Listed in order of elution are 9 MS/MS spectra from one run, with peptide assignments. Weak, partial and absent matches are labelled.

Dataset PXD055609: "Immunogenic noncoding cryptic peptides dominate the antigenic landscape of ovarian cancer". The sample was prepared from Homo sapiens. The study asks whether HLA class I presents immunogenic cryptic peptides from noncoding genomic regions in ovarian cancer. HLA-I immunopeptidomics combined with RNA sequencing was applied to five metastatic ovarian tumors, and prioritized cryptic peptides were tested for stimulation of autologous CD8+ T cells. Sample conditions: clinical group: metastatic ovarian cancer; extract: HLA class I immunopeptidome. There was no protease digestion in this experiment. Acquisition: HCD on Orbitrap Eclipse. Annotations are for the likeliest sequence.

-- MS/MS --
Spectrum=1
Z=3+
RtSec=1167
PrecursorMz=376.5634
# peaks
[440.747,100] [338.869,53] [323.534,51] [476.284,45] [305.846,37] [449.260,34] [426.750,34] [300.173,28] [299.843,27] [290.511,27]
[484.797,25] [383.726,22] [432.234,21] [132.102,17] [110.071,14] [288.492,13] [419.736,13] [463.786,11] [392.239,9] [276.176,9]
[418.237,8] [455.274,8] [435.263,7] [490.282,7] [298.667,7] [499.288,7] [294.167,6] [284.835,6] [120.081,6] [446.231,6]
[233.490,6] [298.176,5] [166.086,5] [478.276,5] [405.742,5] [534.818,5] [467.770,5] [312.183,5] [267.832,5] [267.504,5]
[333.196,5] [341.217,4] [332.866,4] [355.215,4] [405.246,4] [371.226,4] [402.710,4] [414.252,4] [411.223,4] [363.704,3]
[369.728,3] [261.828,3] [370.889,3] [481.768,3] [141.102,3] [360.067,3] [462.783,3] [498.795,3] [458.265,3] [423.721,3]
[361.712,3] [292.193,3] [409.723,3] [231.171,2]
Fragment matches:
b(2)-NH3++: 120.081
y(1): 132.102
y(2): 231.171
b(6)-NH3++: 355.215
prec-NH3+++: 370.889
prec-NH3+++ isotope: 371.226
b(7)-NH3++: 383.726
b(7)++: 392.239
b(8)-NH3++: 440.747
b(8)++: 449.260
b(9)-NH3++: 490.282
b(9)++: 498.795
Shortlist:
- RVRGRTGNVL (0.55)
- something else (0.45)

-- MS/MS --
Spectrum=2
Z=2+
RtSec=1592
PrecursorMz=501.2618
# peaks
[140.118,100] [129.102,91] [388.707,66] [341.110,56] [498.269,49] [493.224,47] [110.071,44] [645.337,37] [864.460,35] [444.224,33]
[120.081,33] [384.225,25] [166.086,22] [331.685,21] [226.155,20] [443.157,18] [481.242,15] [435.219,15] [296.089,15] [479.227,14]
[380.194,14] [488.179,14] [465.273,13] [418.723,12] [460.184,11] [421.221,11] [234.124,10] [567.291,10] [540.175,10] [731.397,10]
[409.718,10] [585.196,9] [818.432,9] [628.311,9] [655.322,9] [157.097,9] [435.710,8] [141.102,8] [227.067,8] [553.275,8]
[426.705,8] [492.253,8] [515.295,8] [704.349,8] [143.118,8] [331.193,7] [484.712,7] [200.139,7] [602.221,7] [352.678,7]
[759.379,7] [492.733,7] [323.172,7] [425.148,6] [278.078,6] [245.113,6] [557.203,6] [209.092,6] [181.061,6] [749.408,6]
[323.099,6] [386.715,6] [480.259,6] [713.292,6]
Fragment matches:
imm H: 110.071
imm F: 120.081
a(2): 157.097
y(1): 166.086
y(6)++: 352.678
b(8)-H2O++: 409.718
b(8)++: 418.723
y(4): 480.259
prec-H2O++: 492.253
y(5): 567.291
y(6): 704.349
b(8)-H2O: 818.432
Shortlist:
- SPLHSGTRF (0.45)
- something else (0.55)

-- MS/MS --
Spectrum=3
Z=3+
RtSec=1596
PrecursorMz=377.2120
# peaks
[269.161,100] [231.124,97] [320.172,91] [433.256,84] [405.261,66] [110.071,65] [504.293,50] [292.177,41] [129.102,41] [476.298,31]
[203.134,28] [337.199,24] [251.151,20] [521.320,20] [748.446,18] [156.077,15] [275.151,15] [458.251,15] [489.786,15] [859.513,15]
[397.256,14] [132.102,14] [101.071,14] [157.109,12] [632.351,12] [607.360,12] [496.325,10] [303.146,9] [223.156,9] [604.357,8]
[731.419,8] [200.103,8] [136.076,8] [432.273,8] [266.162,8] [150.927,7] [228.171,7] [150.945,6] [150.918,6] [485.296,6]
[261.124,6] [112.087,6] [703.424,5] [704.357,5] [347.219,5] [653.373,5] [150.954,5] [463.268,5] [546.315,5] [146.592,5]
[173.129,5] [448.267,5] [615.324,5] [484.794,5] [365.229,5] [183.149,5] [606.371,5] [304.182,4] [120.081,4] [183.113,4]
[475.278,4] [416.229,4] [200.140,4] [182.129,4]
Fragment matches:
imm H: 110.071
imm R-NH3: 112.087
y(1): 132.102
imm Y: 136.076
y(2)-H2O: 251.151
y(2): 269.161
a(2): 292.177
b(2)-NH3: 303.146
y(5)-NH3++: 304.182
b(2): 320.172
internal AKH: 337.199
y(3): 397.256
y(5)-NH3: 607.360
Shortlist:
- RYADRAKHI (0.85)
- something else (0.15)
Modifications: none; Molecular formula: C49H80N18O13; Theoretical neutral mass: 1128.6152 Da; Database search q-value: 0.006; Protein match: Kinesin-like protein KIF13B (KIF13B, Q9NQT8)

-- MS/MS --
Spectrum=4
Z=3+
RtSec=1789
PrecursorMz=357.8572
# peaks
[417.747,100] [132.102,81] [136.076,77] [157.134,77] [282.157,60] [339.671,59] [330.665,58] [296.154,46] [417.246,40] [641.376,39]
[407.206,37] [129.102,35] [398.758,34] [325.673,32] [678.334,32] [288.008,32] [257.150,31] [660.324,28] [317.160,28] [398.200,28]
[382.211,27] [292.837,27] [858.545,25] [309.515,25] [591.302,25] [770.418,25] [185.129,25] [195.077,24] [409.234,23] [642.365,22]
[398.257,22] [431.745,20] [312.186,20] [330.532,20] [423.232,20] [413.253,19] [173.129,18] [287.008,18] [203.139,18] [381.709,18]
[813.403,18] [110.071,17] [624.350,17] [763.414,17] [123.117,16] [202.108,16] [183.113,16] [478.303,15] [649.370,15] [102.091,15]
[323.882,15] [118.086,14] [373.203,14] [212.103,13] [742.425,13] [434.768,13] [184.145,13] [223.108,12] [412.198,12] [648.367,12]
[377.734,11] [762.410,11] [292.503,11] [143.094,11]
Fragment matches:
imm H: 110.071
y(1): 132.102
imm Y: 136.076
b(5)++: 296.154
b(6)-H2O++: 330.665
b(6)++: 339.671
b(7)-H2O++: 412.198
b(5): 591.302
b(6)-H2O: 660.324
b(6): 678.334
Shortlist:
- APREHSYVL (0.60)
- something else (0.40)

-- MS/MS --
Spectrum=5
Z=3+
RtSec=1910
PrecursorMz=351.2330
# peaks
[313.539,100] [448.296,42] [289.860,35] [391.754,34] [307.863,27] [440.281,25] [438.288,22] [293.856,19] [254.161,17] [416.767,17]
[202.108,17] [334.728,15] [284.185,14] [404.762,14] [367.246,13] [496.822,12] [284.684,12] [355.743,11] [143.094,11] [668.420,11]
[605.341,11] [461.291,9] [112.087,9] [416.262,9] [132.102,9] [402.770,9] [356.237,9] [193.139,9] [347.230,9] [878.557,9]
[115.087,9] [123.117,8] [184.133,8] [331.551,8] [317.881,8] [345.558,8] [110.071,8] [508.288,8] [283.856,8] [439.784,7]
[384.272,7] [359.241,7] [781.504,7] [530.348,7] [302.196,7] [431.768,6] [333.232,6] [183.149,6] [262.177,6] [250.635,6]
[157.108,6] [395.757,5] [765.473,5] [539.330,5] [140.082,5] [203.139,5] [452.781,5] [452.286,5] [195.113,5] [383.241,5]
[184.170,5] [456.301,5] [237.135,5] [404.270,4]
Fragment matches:
imm R-NH3: 112.087
y(1): 132.102
y(2): 203.139
b(2)-NH3: 237.135
b(2): 254.161
prec-NH3+++: 345.558
b(6)++: 347.230
y(3): 359.241
b(7)-NH3++: 416.767
y(8)-NH3++: 439.784
y(8)++: 448.296
b(8)-NH3++: 452.286
y(7)-NH3: 781.504
y(8)-NH3: 878.557
Shortlist:
- RPVARLRAL (0.95)
Modifications: none; Molecular formula: C46H86N18O10; Theoretical neutral mass: 1050.6774 Da; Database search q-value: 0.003; Protein match: Lysine-specific demethylase hairless (HR, O43593)

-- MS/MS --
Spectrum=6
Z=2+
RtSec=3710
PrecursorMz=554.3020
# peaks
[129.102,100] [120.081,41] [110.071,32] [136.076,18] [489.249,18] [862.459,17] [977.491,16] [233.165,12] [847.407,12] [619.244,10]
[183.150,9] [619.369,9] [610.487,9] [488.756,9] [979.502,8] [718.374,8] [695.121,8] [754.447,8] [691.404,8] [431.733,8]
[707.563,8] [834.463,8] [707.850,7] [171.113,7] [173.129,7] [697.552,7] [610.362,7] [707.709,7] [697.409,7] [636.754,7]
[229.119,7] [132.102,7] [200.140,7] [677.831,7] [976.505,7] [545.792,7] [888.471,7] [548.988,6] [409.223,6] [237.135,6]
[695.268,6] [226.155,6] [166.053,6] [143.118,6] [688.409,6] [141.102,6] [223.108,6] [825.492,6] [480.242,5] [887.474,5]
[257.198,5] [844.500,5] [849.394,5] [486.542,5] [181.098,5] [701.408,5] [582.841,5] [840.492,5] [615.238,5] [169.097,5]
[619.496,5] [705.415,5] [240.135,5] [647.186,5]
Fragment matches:
imm F: 120.081
y(1): 132.102
b(2): 226.155
y(2)-NH3: 229.119
b(7)++: 431.733
b(8)-NH3++: 480.242
b(8)++: 488.756
prec-NH3++: 545.792
a(7): 834.463
b(7): 862.459
b(8): 976.505
y(8): 979.502
Shortlist:
- KPRFDFANL (0.60)
- something else (0.40)

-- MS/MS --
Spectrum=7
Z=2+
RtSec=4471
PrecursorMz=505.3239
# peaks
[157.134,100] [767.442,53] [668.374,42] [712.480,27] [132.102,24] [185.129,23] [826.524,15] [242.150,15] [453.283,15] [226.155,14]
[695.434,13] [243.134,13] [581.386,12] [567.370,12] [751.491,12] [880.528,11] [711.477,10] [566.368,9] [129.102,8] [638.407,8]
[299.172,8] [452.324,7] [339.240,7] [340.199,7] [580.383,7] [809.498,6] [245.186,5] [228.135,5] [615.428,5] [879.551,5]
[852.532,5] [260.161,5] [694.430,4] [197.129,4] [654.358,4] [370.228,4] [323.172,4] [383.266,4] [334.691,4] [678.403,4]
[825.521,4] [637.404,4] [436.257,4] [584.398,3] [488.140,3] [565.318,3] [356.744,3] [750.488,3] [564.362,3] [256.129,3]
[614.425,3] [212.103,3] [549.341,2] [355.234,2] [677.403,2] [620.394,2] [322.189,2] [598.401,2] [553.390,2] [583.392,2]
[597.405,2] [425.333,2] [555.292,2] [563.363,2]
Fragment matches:
y(1): 132.102
a(2): 157.134
b(2): 185.129
y(2)-H2O: 242.150
y(2)-NH3: 243.134
y(2): 260.161
b(3): 299.172
internal PKL: 339.240
internal NPK: 340.199
y(3)-H2O: 355.234
internal PKLL: 452.324
internal INPK: 453.283
internal PKLLQ: 580.383
y(5): 614.425
b(6): 637.404
y(6): 711.477
b(7): 750.488
y(7): 825.521
Shortlist:
- AINPKLLQL (0.90)
Modifications: none; Molecular formula: C47H84N12O12; Theoretical neutral mass: 1008.6332 Da

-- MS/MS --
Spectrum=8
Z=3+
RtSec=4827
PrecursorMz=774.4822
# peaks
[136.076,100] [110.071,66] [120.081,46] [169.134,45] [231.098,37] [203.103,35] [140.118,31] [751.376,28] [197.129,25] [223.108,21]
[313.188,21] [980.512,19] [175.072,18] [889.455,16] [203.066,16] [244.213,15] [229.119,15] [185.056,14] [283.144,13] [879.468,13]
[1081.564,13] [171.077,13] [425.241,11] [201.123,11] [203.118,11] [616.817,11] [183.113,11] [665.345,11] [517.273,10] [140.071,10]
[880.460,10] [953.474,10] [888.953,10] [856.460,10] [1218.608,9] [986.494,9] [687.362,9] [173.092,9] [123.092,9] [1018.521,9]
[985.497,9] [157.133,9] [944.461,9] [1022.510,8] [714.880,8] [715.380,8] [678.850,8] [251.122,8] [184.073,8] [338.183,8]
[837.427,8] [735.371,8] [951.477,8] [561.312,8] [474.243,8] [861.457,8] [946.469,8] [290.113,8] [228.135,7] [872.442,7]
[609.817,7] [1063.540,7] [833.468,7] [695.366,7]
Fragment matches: -
Shortlist: unidentified

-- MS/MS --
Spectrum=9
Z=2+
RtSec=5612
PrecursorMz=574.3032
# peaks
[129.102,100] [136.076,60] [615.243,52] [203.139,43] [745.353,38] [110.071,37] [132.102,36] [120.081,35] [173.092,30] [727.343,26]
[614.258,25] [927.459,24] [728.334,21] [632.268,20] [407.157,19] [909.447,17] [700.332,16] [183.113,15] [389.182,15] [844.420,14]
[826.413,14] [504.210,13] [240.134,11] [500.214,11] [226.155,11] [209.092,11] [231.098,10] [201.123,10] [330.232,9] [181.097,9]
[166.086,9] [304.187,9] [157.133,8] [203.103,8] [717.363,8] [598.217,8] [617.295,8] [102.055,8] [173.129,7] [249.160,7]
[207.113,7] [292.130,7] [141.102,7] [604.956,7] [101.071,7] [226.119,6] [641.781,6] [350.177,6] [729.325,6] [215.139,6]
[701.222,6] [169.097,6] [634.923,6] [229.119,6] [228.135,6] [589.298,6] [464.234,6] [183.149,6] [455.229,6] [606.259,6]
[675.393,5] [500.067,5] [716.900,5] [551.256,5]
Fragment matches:
a(1): 101.071
y(1): 132.102
imm Y: 136.076
internal TA: 173.092
internal VT-CO: 173.129
internal VT-H2O: 183.113
internal VT: 201.123
y(2): 203.139
b(2)-NH3: 209.092
b(2): 226.119
internal DI: 229.119
internal YQ: 292.130
y(3): 304.187
b(3): 389.182
internal YQD: 407.157
b(4)-NH3: 500.214
internal PYQD: 504.210
b(5)-H2O: 614.258
b(5)-NH3: 615.243
internal PYQDI: 617.295
b(5): 632.268
b(6)-H2O: 727.343
b(6): 745.353
b(7)-H2O: 826.413
b(7): 844.420
b(8)-H2O: 927.459
Shortlist:
- QPYQDIVTAL (0.99)
Modifications: none; Molecular formula: C52H82N12O17; Theoretical neutral mass: 1146.5921 Da; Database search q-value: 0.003; Protein match: Wings apart-like protein homolog (WAPL, Q7Z5K2)